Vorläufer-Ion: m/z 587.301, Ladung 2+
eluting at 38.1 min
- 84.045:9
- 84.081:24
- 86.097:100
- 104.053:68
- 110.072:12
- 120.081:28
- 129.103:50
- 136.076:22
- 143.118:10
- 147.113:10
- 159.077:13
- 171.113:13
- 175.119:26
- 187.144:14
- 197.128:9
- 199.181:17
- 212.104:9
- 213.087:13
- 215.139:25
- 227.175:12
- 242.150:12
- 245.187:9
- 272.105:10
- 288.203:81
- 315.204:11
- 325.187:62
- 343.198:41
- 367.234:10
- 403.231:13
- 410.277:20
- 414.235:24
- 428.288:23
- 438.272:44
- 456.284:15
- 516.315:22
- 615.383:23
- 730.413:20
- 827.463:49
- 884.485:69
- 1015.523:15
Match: GTMGPDVIDIR (very strong, 99%)
Chemical formula: C49H84N14O17S
Calculated mass: 1172.5860 Da
Matched intensity: 52%
Cleavages seen: 9 of 10
Fragment annotation: 86.097 [immonium L/I], 104.053 [immonium M], 159.077 [b(2)], 175.119 [y(1)], 213.087 [int PD], 272.105 [b(3)-H2O], 288.203 [y(2)], 403.231 [y(3)], 414.235 [y(7) 2+], 516.315 [y(4)], 615.383 [y(5)], 730.413 [y(6)], 827.463 [y(7)], 884.485 [y(8)], 1015.523 [y(9)]

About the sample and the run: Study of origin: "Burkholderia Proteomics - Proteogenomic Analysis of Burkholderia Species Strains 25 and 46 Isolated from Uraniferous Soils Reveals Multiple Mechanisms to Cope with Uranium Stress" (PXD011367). The sample was obtained from Burkholderia sp. H5.7(2011). The sample: strain: SRS-46; genome: SAMN08567954; material: cells; treatment: uranyl nitrate; dose: 1000 µM uranium; time: 1 day; medium: 4 M medium with 0.04% yeast extract. Peptides were produced with trypsin as the protease. MS used: Q Exactive.